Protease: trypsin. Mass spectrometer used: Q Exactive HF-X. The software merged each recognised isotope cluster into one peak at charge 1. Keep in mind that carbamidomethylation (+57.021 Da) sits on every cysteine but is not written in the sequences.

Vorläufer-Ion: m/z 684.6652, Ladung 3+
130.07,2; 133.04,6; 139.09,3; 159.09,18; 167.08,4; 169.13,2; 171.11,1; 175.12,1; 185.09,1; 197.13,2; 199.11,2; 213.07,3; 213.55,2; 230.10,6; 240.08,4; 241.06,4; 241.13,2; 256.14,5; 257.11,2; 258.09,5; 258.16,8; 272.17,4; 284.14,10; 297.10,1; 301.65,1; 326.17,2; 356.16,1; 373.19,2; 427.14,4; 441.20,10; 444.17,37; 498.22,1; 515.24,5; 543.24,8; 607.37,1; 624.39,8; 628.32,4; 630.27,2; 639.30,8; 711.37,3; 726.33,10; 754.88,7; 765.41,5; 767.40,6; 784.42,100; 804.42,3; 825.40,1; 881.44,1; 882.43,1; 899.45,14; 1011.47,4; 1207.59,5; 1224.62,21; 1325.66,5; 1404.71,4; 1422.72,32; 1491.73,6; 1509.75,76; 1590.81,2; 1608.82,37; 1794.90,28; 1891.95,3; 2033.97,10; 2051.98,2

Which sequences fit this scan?
  CPWVSPTPVEN(+0.98)CPVRPR (prob. 99%)

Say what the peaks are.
{"y6": 784.42, "y13": 1509.75, "y14": 1608.82, "b3": 444.17, "y12": 1422.72, "y15": 1794.90, "y10": 1224.62, "Imm-W": 159.09, "y7": 899.45, "int(PVEN(+0.98))": 441.20, "int(PW)": 284.14, "b4": 543.24, "int(PTPVEN(+0.98))": 639.30, "y5": 624.39, "a1": 133.04, "y6-17": 767.40, "a2": 230.10, "y13-18": 1491.73, "y10-17": 1207.59, "int(PW-28)": 256.14, "y11": 1325.66, "b2": 258.09, "a4": 515.24, "y12-18": 1404.71, "y2": 272.17, "b2-18": 240.08, "y8-17": 1011.47, "int(SP-18)": 167.08, "y16": 1891.95, "y14-18": 1590.81, "precursor": 2051.98, "int(PVE)": 326.17, "int(PV-28)": 169.13, "b5": 630.27, "int(PV)": 197.13, "int(PT)": 199.11, "int(WVS)": 373.19, "y5-17": 607.37, "y7-17": 882.43, "int(SP)": 185.09, "int(PT-28)": 171.11, "y1": 175.12}